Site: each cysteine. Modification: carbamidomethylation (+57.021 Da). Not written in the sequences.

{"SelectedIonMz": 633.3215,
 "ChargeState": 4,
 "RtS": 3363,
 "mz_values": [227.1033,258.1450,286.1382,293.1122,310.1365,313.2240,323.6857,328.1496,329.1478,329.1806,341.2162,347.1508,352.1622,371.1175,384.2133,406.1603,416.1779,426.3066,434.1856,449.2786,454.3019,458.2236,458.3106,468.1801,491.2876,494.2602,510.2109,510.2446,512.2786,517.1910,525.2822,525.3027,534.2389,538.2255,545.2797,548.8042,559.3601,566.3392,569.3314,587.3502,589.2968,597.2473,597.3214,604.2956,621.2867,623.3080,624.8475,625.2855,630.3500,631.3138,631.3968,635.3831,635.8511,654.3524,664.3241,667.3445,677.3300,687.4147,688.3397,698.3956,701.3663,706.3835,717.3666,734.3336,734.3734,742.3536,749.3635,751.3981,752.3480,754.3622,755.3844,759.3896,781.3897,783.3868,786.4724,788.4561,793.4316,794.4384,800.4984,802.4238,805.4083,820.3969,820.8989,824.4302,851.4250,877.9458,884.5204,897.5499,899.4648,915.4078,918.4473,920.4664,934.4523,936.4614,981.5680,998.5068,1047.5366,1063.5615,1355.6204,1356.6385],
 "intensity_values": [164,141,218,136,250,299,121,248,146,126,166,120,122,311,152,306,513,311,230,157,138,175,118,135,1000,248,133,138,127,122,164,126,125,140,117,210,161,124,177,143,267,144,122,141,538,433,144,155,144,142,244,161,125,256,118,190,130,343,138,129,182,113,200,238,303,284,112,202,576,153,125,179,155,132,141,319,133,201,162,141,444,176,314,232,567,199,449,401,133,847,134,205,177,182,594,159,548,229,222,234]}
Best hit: KAEEYLAELKPETLYEEFEAK, 0.99
Mods: none
Chemical formula: C116H176N24O39
Precursor mass error: +1.7 ppm
Matched intensity: 25%
Observed mass: 2529.257 Da
Peak identities: internal PET at 328.1496; b3 at 329.1806; internal EEF at 406.1603; b4 at 458.2236; y4 at 494.2602; internal PETLY at 604.2956; b5 at 621.2867; y5 at 623.3080; b12++ at 701.3663; y6-H2O at 734.3336; b6 at 734.3734; y6 at 752.3480; b7 at 805.4083; y7 at 915.4078; b8 at 934.4523; b9 at 1047.5366; y11 at 1355.6204

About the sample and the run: The sample was sourced from Arabidopsis thaliana. The sample: extract: IgG bead affinity purification, in-gel tryptic digest. Proteins were digested with trypsin. Tandem mass spectra were obtained on maXis.